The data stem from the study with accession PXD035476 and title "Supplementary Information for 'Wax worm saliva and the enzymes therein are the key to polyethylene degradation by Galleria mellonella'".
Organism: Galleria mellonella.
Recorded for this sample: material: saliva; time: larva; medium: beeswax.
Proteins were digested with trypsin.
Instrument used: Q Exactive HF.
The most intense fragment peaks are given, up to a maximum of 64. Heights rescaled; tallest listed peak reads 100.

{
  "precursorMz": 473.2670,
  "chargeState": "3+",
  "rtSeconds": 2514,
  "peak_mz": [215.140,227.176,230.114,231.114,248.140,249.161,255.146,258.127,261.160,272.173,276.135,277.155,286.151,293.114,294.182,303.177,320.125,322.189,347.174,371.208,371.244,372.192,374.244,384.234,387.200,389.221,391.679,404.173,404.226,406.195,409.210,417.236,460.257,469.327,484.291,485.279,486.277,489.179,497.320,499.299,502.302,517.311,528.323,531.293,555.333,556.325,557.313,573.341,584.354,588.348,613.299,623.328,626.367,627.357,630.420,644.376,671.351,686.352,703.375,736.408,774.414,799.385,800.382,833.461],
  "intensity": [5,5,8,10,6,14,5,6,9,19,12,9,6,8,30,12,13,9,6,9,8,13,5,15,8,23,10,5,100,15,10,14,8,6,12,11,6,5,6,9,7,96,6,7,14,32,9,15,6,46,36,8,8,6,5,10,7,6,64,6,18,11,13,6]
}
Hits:
#1 QFLLAAAN(deam)AITQR (confidence 0.99)
Calculated mass: 1416.7725 Da
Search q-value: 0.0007
Neutral mass: 1416.779 Da
Order not fixed by the main ion series: Q1-F2, Q12-R13
Annotated peaks: 215.14 internal IT | 227.18 internal LL | 230.11 internal TQ | 248.14 a2 | 258.13 b2-H2O | 261.16 internal FL | 276.14 b2 | 286.15 y2-NH3 | 303.18 y2 | 371.21 b3-H2O | 372.19 b3-NH3 | 374.24 internal FLL | 387.20 y3-NH3 | 389.22 b3 | 404.23 y3 | 484.29 b4-H2O | 485.28 b4-NH3 | 499.30 y4-H2O | 502.30 b4 | 517.31 y4 | 555.33 b5-H2O | 573.34 b5 | 588.35 y5 | 626.37 b6-H2O | 627.36 b6-NH3 | 644.38 b6 | 686.35 y6-NH3 | 703.38 y6 | 774.41 y7